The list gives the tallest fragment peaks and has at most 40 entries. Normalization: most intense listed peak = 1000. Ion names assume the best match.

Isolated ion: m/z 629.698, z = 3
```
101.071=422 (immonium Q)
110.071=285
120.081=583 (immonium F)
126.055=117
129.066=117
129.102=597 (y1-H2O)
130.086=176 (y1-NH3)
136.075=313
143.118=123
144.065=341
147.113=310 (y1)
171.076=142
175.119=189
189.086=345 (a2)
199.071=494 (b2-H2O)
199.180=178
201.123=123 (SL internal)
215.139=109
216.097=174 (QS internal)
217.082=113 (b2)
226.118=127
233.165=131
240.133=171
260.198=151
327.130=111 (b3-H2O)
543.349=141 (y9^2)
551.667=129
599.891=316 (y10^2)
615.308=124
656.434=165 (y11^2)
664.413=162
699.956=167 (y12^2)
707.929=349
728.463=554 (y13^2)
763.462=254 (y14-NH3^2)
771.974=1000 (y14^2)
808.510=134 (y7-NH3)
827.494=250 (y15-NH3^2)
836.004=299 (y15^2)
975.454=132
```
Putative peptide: DTQSGSLLFIGRLVRPK
P(correct): 99%
Also possible: n/a
Modifications: none
Share of listed intensity explained: 66%
Bonds covered: 8 of 16
Protein match: Serpin H1 (SERPINH1, P50454)
Protein's organism: Homo sapiens

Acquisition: The origin of the sample is Homo sapiens. The sample: strain: SW480; material: cells; extract: cytoplasmic fraction; treatment: KP772; method: shotgun LC-MS/MS, Q Exactive. Enzymatic digestion was performed using trypsin. How were the ions fragmented? By HCD.